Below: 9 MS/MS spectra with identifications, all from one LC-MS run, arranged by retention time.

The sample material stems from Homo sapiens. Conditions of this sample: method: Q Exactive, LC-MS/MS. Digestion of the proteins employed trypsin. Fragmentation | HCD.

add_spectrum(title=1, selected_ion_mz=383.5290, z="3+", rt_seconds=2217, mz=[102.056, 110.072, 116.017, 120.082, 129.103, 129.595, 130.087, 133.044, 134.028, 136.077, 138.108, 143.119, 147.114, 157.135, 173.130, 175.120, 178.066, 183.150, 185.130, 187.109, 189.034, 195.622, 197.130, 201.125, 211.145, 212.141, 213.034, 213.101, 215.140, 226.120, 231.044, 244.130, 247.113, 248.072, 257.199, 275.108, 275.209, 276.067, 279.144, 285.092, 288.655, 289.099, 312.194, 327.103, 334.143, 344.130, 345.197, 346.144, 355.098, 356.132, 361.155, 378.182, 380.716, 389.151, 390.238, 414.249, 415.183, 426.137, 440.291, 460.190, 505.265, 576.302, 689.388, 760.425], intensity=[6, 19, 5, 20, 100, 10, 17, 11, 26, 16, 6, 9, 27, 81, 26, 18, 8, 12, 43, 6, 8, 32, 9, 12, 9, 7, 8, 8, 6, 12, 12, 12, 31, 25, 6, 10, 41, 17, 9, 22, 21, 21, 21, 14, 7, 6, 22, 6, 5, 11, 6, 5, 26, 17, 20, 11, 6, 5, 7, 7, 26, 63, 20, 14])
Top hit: N(+0.98)C(+57.02)LALADDKK
Estimated confidence: high, 99%
PTMs: deamidation on N1 and carbamidomethylation on C2; Mass error: +9.4 ppm
Ions assigned: 129.103 is y1-H2O | 576.302 is y5 | 275.209 is y2 | 195.622 is y3++ | 147.114 is y1 | 505.265 is y4 | 380.716 is y7++ | 248.072 is a2 | 345.197 is y6++ | 288.655 is y5++ | 689.388 is y6 | 390.238 is y3 | 130.087 is y1-NH3 | 276.067 is b2 | 389.151 is b3 | 760.425 is y7 | 244.130 is y4-H2O++ | 133.044 is Imm-C(cam) | 129.595 is y2-NH3++ | 460.190 is b4 | 138.108 is y2++ | 187.109 is y3-NH3++ | 415.183 is int. LADD | 361.155 is a3 | 257.199 is y2-H2O

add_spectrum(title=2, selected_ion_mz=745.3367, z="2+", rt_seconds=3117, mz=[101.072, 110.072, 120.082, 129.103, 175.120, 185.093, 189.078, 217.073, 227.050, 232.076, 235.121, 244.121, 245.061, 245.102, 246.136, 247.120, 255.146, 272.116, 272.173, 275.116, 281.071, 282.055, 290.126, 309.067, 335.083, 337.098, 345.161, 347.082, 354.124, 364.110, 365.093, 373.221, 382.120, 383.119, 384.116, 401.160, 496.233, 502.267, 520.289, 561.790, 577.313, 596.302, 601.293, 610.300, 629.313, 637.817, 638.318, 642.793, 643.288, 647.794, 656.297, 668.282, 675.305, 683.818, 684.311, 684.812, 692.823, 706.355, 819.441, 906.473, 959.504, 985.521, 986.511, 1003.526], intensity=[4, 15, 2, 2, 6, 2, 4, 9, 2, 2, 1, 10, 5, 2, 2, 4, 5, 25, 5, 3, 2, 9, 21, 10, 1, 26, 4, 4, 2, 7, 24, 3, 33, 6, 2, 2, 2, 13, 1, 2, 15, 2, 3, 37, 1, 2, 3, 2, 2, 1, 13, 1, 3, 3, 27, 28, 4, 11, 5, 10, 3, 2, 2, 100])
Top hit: (+42.01)-M(+15.99)C(+57.02)HPSIEGFTPR
Estimated confidence: high, 99%
PTMs: acetylation on the N-terminus, oxidation on M1 and carbamidomethylation on C2; Mass error: +6.6 ppm
Ions assigned: 1003.526 is y9 | 110.072 is Imm-H | 577.313 is y5 | 502.267 is y9++ | 706.355 is y6 | 906.473 is y8 | 175.120 is y1 | 272.173 is y2 | 819.441 is y7 | 255.146 is y2-NH3 | 373.221 is y3 | 985.521 is y9-H2O | 561.790 is y10-H2O++ | 120.082 is Imm-F | 520.289 is y4

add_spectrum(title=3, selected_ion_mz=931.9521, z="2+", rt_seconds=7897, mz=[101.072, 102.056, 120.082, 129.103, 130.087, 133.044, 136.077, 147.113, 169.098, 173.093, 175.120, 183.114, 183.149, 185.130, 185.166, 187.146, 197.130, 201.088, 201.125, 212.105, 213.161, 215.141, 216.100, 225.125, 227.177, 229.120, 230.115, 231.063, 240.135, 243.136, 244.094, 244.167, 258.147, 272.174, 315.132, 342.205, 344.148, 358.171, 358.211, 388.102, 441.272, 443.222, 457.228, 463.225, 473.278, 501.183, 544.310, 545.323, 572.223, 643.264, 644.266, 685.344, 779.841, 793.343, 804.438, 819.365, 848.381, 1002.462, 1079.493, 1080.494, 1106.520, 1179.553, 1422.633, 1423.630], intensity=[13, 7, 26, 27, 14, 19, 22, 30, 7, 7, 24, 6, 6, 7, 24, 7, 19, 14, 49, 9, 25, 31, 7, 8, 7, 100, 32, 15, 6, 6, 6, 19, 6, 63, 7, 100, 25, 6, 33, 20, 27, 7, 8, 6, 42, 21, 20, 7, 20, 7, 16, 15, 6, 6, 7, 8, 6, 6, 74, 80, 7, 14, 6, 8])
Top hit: DLLVEN(+0.98)VPYC(+57.02)DAPTQK
Estimated confidence: high, 99%
PTMs: deamidation on N6 and carbamidomethylation on C10; Mass error: +6.9 ppm
Ions assigned: 229.120 is b2 | 342.205 is b3 | 1080.494 is y9 isotope | 1079.493 is y9 | 201.125 is a2 | 473.278 is y4 | 358.211 is y3-H2O | 230.115 is int. TQ | 147.113 is y1 | 441.272 is b4 | 129.103 is y1-H2O | 213.161 is int. LV | 344.148 is int. VEN(+0.98) | 185.166 is int. LV-CO | 136.077 is Imm-Y | 544.310 is y5 | 133.044 is Imm-C(cam) | 197.130 is int. VP | 685.344 is b6 | 130.087 is y1-NH3 | 101.072 is Imm-Q | 212.105 is int. TQ-H2O | 1423.630 is y12 isotope | 819.365 is y7 | 227.177 is int. LL | 169.098 is int. AP | 102.056 is Imm-E | 1422.633 is y12 | 258.147 is y2-NH3

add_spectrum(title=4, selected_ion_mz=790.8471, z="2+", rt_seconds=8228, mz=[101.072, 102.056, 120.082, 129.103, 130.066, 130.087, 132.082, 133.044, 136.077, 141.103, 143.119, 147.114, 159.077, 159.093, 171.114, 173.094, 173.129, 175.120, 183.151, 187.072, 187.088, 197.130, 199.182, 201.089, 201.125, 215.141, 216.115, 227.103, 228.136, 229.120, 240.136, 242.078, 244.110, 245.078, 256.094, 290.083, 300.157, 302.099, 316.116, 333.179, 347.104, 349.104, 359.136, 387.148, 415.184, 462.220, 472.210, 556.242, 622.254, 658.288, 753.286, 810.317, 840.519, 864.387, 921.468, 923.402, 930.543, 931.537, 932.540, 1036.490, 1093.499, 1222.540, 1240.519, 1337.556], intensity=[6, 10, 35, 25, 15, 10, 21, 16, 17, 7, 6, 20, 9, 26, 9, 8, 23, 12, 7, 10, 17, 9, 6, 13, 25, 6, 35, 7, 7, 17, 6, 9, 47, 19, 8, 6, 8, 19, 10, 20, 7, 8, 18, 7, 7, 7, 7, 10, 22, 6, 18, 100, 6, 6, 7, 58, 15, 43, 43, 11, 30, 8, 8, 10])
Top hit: GWDQ(+0.98)GLLGMC(+57.02)EGEK
Estimated confidence: high, 99%
PTMs: deamidation on Q4 and carbamidomethylation on C10; Mass error: +9.5 ppm
Ions assigned: 810.317 is y7 | 923.402 is y8 | 244.110 is b2 | 216.115 is a2 | 1093.499 is y10 | 159.093 is Imm-W | 129.103 is y1-H2O | 622.254 is y5 | 147.114 is y1 | 333.179 is y3 | 245.078 is int. DQ(+0.98) | 302.099 is int. DQ(+0.98)G | 753.286 is y6 | 359.136 is b3 | 133.044 is Imm-C(cam) | 1036.490 is y9 | 1337.556 is y12 | 130.087 is y1-NH3 | 102.056 is Imm-E | 316.116 is int. EGE | 187.072 is int. Q(+0.98)G | 159.077 is int. Q(+0.98)G-CO | 171.114 is int. GL | 300.157 is int. Q(+0.98)GL | 1222.540 is y11 | 349.104 is int. GMC(+57.02) | 462.220 is y4 | 347.104 is int. C(+57.02)EG | 415.184 is int. DQ(+0.98)GL | 658.288 is b6 | 290.083 is int. C(+57.02)E | 143.119 is int. GL-CO

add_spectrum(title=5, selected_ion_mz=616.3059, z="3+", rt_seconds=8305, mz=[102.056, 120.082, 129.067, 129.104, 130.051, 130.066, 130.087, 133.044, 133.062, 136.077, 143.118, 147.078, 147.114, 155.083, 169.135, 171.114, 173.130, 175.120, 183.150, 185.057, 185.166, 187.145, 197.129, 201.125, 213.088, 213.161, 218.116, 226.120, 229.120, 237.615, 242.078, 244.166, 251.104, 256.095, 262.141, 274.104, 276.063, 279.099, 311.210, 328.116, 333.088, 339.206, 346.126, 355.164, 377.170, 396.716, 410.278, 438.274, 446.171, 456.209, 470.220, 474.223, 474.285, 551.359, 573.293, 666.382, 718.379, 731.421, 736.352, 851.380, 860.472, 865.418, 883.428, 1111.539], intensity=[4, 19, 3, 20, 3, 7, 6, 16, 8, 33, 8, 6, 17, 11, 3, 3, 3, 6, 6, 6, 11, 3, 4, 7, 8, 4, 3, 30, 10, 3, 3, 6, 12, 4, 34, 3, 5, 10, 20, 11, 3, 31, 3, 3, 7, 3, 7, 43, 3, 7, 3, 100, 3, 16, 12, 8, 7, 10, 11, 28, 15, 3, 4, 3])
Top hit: PGAIVIDC(+57.02)GIN(+0.98)YVPDDK
Estimated confidence: high, 99%
PTMs: carbamidomethylation on C8 and deamidation on N11; Mass error: +7.6 ppm
Ions assigned: 474.223 is y4 | 438.274 is b5 | 262.141 is y2 | 136.077 is Imm-Y | 339.206 is b4 | 226.120 is b3 | 851.380 is y7 | 129.104 is y1-H2O | 311.210 is a4 | 147.114 is y1 | 133.044 is Imm-C(cam) | 551.359 is b6 | 573.293 is y5 | 251.104 is int. N(+0.98)Y-CO | 155.083 is b2 | 736.352 is y6 | 328.116 is int. PDD | 185.166 is int. IV-CO | 229.120 is int. ID | 279.099 is int. N(+0.98)Y | 666.382 is b7 | 143.118 is int. GI-CO | 213.088 is int. PD | 377.170 is y3 | 456.209 is y4-H2O | 201.125 is int. ID-CO | 410.278 is a5 | 130.087 is y1-NH3 | 213.161 is int. IV | 197.129 is int. VP | 865.418 is b9-H2O | 1111.539 is b11 | 129.067 is int. GA | 333.088 is int. DC(+57.02)G | 169.135 is int. VP-CO | 171.114 is int. GI | 446.171 is int. IDC(+57.02)G | 237.615 is y4++

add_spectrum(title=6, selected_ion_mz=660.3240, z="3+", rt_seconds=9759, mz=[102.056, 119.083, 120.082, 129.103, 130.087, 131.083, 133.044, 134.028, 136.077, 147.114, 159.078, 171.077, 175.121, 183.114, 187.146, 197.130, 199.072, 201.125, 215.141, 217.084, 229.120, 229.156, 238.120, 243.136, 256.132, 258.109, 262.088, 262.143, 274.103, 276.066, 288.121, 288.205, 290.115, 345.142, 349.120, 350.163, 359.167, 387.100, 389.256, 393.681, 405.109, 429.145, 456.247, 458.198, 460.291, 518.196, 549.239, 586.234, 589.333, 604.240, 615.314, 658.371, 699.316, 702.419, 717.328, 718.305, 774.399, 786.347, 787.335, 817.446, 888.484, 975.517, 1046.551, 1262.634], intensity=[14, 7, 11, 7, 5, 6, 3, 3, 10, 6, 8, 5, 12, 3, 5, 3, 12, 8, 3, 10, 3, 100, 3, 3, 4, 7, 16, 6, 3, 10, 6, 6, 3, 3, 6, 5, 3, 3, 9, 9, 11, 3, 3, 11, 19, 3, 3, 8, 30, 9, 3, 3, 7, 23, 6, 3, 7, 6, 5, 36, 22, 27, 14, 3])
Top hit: TC(+57.02)SPASLSQ(+0.98)ASADLEATLR
Estimated confidence: high, 98%
PTMs: carbamidomethylation on C2 and deamidation on Q9; Mass error: +9.5 ppm
Ions assigned: 817.446 is y7 | 589.333 is y5 | 975.517 is y9 | 702.419 is y6 | 888.484 is y8 | 460.291 is y4 | 262.088 is b2 | 1046.551 is y10 | 102.056 is Imm-E | 199.072 is int. SQ(+0.98)-H2O | 175.121 is y1 | 217.084 is int. SQ(+0.98) | 389.256 is y3 | 604.240 is b6 | 201.125 is int. SL | 159.078 is int. AS | 586.234 is b6-H2O | 699.316 is b7-H2O | 288.121 is int. SQ(+0.98)A | 288.205 is y2 | 349.120 is b3 | 786.347 is b8-H2O | 131.083 is int. AS-CO | 717.328 is b7 | 187.146 is int. TL-CO | 256.132 is int. SPA | 197.130 is int. TL-H2O | 133.044 is Imm-C(cam) | 215.141 is int. TL | 238.120 is int. SPA-H2O | 345.142 is int. ASAD | 229.120 is int. DL | 274.103 is int. SAD | 1262.634 is y12 | 243.136 is int. LE | 183.114 is int. SL-H2O | 456.247 is int. PASLS

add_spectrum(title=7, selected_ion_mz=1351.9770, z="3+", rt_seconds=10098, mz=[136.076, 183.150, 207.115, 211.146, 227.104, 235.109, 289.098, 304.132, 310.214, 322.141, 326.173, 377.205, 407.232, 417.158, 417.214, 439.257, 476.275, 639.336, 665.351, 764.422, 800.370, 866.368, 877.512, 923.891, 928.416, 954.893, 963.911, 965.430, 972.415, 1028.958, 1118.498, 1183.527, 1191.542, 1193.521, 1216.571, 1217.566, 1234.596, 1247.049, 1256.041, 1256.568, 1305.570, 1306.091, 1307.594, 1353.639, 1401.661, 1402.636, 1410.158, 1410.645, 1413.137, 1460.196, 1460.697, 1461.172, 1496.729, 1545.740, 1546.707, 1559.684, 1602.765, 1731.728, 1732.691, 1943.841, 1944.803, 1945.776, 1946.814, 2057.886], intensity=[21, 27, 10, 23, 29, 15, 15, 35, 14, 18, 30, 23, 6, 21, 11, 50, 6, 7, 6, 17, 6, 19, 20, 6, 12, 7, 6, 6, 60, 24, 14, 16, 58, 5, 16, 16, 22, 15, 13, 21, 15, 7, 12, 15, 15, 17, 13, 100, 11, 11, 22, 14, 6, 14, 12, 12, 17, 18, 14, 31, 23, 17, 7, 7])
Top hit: YASIC(+57.02)QQNGLVPIVEPEVIPDGDHDLEHC(+57.02)Q(+0.98)YVTEK
Estimated confidence: high, 99%
PTMs: carbamidomethylation on C5, carbamidomethylation on C29 and deamidation on Q30; Mass error: +7.9 ppm
Ions assigned: 1410.645 is y24++ | 972.415 is y16++ | 1191.542 is y20++ | 439.257 is int. PIVE | 304.132 is b3-H2O | 1943.841 is y16 | 326.173 is int. VEP | 227.104 is int. EP | 183.150 is int. PI-CO | 1028.958 is y17++ | 377.205 is y3 | 211.146 is int. PI | 1460.697 is y25++ isotope | 1234.596 is b11 | 136.076 is Imm-Y | 417.158 is int. C(+57.02)QQ | 866.368 is y14++ | 322.141 is b3 | 1731.728 is y14 | 1217.566 is b11-NH3 | 1216.571 is b11-H2O | 235.109 is b2 | 1305.570 is y22++ | 1247.049 is y21-H2O++ | 289.098 is int. C(+57.02)Q | 1353.639 is y23-NH3++ | 1401.661 is y24-H2O++ | 310.214 is int. LVP | 1118.498 is b10-NH3 | 1256.041 is y21++ | 1307.594 is y10 | 928.416 is y7 | 1559.684 is y12 | 1460.196 is y25++ | 417.214 is b4-H2O | 207.115 is a2 | 639.336 is y5 | 665.351 is int. PIVEPE | 476.275 is y4 | 963.911 is y16-NH3++ | 923.891 is y15++ | 965.430 is b8

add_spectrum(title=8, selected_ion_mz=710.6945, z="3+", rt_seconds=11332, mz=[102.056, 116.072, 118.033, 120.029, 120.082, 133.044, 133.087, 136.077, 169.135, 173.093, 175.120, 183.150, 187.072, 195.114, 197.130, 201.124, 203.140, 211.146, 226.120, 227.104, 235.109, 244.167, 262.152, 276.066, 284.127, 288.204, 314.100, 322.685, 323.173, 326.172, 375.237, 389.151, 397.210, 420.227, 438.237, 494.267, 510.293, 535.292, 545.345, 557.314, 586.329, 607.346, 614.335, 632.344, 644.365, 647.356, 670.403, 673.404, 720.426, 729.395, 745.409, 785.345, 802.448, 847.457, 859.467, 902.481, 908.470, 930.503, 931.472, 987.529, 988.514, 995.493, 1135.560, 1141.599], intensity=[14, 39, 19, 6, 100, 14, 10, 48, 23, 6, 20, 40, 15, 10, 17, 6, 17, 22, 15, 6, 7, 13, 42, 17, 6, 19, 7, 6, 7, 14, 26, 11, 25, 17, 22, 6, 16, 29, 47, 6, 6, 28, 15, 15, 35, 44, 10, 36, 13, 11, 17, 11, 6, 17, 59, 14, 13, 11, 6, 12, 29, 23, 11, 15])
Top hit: PIPVEALC(+57.02)DFEGEQGLISR
Estimated confidence: high, 99%
PTMs: carbamidomethylation on C8; Mass error: +7.2 ppm
Ions assigned: 120.082 is Imm-F | 859.467 is y8 | 545.345 is y5 | 262.152 is y2 | 183.150 is a2 | 673.404 is y6 | 988.514 is y9 | 607.346 is b6 | 375.237 is y3 | 397.210 is int. PVEA | 995.493 is b9 | 169.135 is int. PV-CO | 211.146 is b2 | 175.120 is y1 | 197.130 is int. PV | 276.066 is int. C(+57.02)D | 510.293 is int. PVEAL | 187.072 is int. EG | 133.044 is Imm-C(cam) | 102.056 is Imm-E | 326.172 is int. PVE | 720.426 is b7 | 389.151 is int. LC(+57.02)D | 201.124 is int. IS | 802.448 is y7

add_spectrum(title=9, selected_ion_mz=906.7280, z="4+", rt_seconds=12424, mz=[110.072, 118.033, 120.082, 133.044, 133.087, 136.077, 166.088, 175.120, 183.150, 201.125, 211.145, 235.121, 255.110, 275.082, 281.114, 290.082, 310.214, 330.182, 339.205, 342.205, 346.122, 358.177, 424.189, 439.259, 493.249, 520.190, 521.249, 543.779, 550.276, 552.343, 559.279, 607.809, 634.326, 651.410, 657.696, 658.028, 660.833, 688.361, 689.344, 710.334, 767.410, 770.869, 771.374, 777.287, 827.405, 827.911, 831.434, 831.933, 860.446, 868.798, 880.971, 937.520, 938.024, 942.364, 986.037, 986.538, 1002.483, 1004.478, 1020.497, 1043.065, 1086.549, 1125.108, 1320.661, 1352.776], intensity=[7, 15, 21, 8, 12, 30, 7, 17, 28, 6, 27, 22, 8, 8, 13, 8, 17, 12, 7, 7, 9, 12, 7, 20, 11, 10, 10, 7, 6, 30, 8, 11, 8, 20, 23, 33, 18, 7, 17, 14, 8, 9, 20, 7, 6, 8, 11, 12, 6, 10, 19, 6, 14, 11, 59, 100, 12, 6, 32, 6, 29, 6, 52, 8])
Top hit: Q(+0.98)C(+57.02)IVAHPVNPPYYIPLVELVPHPETAPTTVDR
Estimated confidence: high, 98%
PTMs: deamidation on Q1 and carbamidomethylation on C2; Mass error: +9.2 ppm
Ions assigned: 986.538 is y18++ isotope | 986.037 is y18++ | 1320.661 is y12 | 658.028 is y18+++ isotope | 1020.497 is b9 | 136.077 is Imm-Y | 552.343 is int. PLVEL | 1086.549 is y10 | 183.150 is int. IP-CO | 211.145 is int. IP | 657.696 is y18+++ | 235.121 is int. HP | 439.259 is int. PLVE | 651.410 is int. PLVELV | 880.971 is y16++ | 660.833 is y12++ | 310.214 is int. PLV | 689.344 is b12++ | 175.120 is y1 | 710.334 is b6 | 938.024 is y17++ isotope | 831.933 is y15++ isotope | 358.177 is int. PPY | 1002.483 is b9-H2O | 607.809 is b11++ | 831.434 is y15++ | 868.798 is y23+++ | 770.869 is b13++ | 559.279 is b10++ | 133.044 is Imm-C(cam) | 827.911 is b14++ isotope | 634.326 is int. PPYYI | 290.082 is b2 | 688.361 is y6 | 342.205 is int. LVE | 110.072 is Imm-H | 543.779 is y10++ | 424.189 is int. PYY | 937.520 is y17++ | 550.276 is b10-H2O++ | 827.405 is b14++ | 201.125 is int. TV | 860.446 is y8